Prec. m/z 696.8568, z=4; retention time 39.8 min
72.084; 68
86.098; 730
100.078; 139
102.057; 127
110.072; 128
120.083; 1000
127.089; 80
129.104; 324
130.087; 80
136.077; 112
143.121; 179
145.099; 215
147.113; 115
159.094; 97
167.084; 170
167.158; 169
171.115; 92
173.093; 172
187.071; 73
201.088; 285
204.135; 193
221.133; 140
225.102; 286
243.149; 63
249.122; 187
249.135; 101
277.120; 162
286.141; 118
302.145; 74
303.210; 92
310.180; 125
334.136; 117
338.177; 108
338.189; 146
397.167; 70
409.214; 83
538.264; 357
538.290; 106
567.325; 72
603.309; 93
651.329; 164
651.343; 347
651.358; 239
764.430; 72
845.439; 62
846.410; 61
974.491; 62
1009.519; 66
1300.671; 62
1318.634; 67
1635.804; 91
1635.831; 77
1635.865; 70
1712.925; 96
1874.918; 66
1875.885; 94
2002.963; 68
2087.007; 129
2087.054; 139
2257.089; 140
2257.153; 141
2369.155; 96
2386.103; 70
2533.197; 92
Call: SHIAEILQQEGFITGWKVEDAEVGK
ID confidence: probable, 90%
Next best: none close
Modified residues: none | Formula: C125H194N32O40 | Calculated monoisotopic mass: 2783.4130 Da | Precursor mass error: -5.4 ppm | Intensity explained: 50% | Bond coverage: 10 of 24 | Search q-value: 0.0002 | Protein: Small ribosomal subunit protein uS8 (rpsH, A0ABM9GR72) | Protein positions: 34-58 | Species: Streptomyces globisporus | Neutral mass: 2783.398 Da
Explained peaks:
imm. F: 120.08
imm. L/I: 86.10
b5: 538.26
b6: 651.34
b2: 225.10
internal AE: 201.09
y2: 204.14
internal AE-CO: 173.09
y12-NH3²⁺: 651.33
imm. H: 110.07
internal EVG: 286.14
y1: 147.11
b3: 338.18
imm. W: 159.09
y17-NH3: 1875.89
b4: 409.21
y1-NH3: 130.09
y15: 1635.83
internal EG: 187.07
b7: 764.43
y18-H2O: 2002.96
y17-H2O: 1874.92
y12-H2O: 1300.67
y8: 846.41

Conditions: The sample derives from Streptomyces globisporus. The digesting enzyme was trypsin. MS/MS acquired on TripleTOF 5600.